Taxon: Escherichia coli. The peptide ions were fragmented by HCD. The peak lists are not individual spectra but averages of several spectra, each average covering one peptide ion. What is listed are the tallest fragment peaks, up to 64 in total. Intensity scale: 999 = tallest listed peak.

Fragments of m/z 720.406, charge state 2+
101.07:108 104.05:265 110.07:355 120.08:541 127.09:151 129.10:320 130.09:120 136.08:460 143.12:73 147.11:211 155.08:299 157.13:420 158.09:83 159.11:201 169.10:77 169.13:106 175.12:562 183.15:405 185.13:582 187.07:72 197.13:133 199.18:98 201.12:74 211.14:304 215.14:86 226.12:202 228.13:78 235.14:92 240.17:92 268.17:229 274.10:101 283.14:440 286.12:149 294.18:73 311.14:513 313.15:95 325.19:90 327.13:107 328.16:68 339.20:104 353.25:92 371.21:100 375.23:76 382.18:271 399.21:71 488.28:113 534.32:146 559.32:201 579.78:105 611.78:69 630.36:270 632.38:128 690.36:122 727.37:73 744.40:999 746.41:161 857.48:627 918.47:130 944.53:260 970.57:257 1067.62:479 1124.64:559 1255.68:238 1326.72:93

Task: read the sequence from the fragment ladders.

The neutral mass of the precursor (m/z 720.406, 2+) is 1438.797 Da.

y ladder (C-terminus first), start = water + proton (19.018):
y1 175.12: +156.10 = R
y? 488.28: +313.16 = an unresolved gap
y? 559.32: +71.04 = A
y? 630.36: +71.04 = A
y? 744.40: +114.04 = N
y? 857.48: +113.08 = L/I
y? 970.57: +113.09 = L/I
y? 1067.62: +97.05 = P
y? 1124.64: +57.02 = G
y? 1255.68: +131.04 = M
y? 1326.72: +71.04 = A
What is left from the last y ion to MH+: 113.08 = L/I

Putting the steps together: LAMGPLLNAA<gap 313.16>R. This is not a full sequence. L stands for leucine or isoleucine, which have the same mass.

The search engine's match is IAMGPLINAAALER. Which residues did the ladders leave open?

313.16: ALE, 313.164 by calculation
Peptide mass: 1438.797 Da (calculated).

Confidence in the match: near certain, 99%
Fragment assignments: {"y1": 175.12, "y4": 488.28, "y5": 559.32, "y6": 630.36, "y7": 744.40, "y8": 857.48, "y9": 970.57, "y10": 1067.62, "y10++": 534.32, "y11": 1124.64, "y12": 1255.68, "y13": 1326.72, "b2": 185.13, "y1-NH3": 158.09, "y7-NH3": 727.37, "a2": 157.13, "int(GP-CO)": 127.09, "int(GP)": 155.08, "int(PL-CO)": 183.15, "int(PL)": 211.14, "int(IN)": 228.13, "int(GPL)": 268.17, "int(MGP)": 286.12, "int(NAAA)": 328.16, "int(MGPL)": 399.21, "M immonium": 104.05}